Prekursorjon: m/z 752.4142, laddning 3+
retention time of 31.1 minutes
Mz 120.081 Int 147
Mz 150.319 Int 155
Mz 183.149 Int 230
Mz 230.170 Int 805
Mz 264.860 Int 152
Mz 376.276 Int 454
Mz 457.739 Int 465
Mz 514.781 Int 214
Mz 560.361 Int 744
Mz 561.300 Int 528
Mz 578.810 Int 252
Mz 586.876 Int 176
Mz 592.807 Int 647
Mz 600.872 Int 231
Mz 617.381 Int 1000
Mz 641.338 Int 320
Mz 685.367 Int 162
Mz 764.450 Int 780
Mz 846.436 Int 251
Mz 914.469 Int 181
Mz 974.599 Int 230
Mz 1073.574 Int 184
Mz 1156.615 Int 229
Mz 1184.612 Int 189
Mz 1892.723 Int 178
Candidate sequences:
1) [+229.1629]-GQMRPDAAQPPIFGPSK[+229.1629]: 90%
Chemical formula: C95[13C]8H165N25[15N]2O27S
Calculated mass: 2254.2298 Da
Matched intensity: 69%
Cleavages seen: 7 of 16
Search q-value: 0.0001
Protein's organism: Danio rerio
Neutral mass: 2254.221 Da
Order not shown by the fragments: G1-D6, A7-Q9, P11-I12, P15-S16
Peaks accounted for:
- immonium F, 120.081
- intact tag, 230.170
- y1, 376.276
- b6²⁺, 457.739
- y3, 560.361
- b9²⁺, 592.807
- y4, 617.381
- b10²⁺, 641.338
- b4-NH3, 685.367
- y5, 764.450
- b6, 914.469
- a9, 1156.615
- b9, 1184.612

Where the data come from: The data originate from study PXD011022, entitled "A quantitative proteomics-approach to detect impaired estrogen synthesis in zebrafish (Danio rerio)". Source organism: Danio rerio. Conditions of this sample: material: liver; time: 21 days exposure. Proteins were cut into peptides with trypsin. Instrument = Q Exactive.